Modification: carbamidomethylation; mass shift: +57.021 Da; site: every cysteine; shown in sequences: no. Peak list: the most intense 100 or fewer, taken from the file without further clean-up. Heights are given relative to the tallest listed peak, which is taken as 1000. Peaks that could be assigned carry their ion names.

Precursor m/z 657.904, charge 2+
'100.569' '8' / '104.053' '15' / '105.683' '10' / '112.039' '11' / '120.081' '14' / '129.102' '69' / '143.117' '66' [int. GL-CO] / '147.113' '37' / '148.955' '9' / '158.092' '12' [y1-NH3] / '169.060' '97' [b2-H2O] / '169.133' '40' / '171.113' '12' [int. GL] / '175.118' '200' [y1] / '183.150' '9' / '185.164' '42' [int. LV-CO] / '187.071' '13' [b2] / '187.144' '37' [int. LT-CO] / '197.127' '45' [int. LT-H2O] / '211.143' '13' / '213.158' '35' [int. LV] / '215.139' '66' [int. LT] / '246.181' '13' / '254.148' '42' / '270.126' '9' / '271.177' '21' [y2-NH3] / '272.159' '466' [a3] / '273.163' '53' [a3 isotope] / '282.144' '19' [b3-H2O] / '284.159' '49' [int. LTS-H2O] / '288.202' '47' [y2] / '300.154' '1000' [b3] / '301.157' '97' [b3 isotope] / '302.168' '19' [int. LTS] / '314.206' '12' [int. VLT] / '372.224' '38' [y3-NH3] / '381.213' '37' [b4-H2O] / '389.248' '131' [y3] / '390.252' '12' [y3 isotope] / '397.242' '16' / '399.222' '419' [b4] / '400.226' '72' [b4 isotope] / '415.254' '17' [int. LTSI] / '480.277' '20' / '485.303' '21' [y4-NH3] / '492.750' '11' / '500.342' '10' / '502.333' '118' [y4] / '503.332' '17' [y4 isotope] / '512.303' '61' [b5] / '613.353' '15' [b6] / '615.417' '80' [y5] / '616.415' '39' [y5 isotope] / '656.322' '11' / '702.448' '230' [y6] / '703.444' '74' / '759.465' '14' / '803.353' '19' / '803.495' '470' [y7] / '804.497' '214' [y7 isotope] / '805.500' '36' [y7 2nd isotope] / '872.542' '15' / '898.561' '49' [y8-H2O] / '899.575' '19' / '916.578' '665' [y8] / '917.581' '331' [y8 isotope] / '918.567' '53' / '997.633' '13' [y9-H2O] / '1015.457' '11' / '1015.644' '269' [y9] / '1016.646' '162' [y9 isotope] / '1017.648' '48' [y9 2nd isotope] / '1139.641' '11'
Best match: (ac)-SGLVLTSILTLR
Probability: 0.99
Molecular formula: C59H107N15O18
Theoretical neutral mass: 1313.7919 Da
Share of listed intensity explained: 91%
Bonds covered: 10 of 11
Protein match: Myelin-associated glycoprotein (MAG, P20916)
Position in protein: 466-477
Species: Homo sapiens

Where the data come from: The biological source of the sample is Homo sapiens. Recorded for this sample: run type: fraction series; material: post-mortem brain tissue; clinical group: dementia; fraction: ERLIC fraction 04. For digestion, trypsin was used. The experiment used HCD for fragmentation.